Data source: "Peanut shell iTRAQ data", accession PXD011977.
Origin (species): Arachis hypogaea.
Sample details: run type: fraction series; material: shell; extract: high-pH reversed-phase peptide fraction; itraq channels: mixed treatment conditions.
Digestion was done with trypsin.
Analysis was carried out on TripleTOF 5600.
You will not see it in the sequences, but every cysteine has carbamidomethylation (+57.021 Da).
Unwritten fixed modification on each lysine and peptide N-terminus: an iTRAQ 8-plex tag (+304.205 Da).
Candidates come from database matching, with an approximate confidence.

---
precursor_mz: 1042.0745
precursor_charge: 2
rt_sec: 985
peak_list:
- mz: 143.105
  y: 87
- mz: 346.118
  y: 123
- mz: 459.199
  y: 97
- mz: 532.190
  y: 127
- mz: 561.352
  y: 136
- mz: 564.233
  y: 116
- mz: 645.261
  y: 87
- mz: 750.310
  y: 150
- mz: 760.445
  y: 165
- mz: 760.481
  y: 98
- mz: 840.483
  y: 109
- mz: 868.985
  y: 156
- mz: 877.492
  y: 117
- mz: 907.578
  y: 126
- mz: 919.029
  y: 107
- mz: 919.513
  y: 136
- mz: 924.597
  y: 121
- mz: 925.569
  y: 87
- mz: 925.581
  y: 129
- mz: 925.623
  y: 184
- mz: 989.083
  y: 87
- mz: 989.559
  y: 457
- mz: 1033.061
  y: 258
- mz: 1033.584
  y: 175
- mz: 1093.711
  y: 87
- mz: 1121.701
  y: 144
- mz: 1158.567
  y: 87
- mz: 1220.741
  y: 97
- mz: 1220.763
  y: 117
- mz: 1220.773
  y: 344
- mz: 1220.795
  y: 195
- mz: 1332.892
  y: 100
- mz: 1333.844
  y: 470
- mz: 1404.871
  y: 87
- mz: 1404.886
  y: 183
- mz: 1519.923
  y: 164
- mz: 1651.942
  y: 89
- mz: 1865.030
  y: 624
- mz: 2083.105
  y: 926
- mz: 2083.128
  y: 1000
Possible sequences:
  TSKPVVIADCGQLS (firm, 99%)
Modifications: only the fixed ones
Intensity explained: 63%
Backbone bonds with an ion: 10 of 13
Marked peaks:
346.118 → internal-CGQ
459.199 → internal-CGQL
564.233 → y5
750.310 → y7
760.445 → b9++
840.483 → b10++
868.985 → b11++
907.578 → b3-H2O
925.581 → b3
989.559 → b13++
1033.061 → p-H2O++
1033.584 → p-NH3++
1093.711 → a5
1121.701 → b5
1158.567 → y11
1220.773 → b6
1333.844 → b7
1404.886 → b8
1519.923 → b9
1865.030 → b12
2083.128 → p